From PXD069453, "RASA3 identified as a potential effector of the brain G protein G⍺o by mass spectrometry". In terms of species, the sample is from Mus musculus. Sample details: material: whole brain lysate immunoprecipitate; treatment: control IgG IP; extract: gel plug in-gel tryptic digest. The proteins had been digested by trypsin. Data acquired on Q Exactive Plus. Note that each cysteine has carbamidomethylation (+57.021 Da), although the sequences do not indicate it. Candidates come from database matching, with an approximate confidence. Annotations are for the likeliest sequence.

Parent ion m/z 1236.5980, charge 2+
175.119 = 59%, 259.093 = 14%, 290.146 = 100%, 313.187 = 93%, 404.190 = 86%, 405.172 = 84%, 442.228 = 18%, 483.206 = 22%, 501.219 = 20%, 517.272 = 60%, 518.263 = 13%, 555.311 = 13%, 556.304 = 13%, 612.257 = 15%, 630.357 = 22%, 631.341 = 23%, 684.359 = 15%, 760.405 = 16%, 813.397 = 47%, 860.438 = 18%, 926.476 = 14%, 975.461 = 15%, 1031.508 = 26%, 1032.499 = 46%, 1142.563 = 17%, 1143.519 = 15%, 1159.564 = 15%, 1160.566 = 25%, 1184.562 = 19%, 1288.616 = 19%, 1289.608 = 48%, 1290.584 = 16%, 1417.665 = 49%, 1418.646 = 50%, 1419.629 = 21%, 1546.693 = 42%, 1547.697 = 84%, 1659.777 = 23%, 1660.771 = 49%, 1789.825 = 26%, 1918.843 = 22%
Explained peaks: 175.119: y1, 290.146: y2, 404.190: y3, 517.272: y4, 630.357: y5, 860.438: y7, 1031.508: y9, 1159.564: y10, 1288.616: y11, 1417.665: y12, 1546.693: y13, 1659.777: y14, 313.187: b3, 555.311: b5, 684.359: b6, 813.397: b7, 926.476: b8, 1184.562: b10, 1142.563: y10-NH3, 259.093: int EE, 442.228: int AQLE, 501.219: int LEEE
Assignment: IAQLEEELEEEQGNTELINDR [good, 90%]
Mods: none | Calculated mass: 2471.1664 Da | Explained intensity: 57% | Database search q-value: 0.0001 | From protein: Myosin-9 (Myh9, Q8VDD5) | Position in protein: 1731-1751 | Measured neutral mass: 2471.181 Da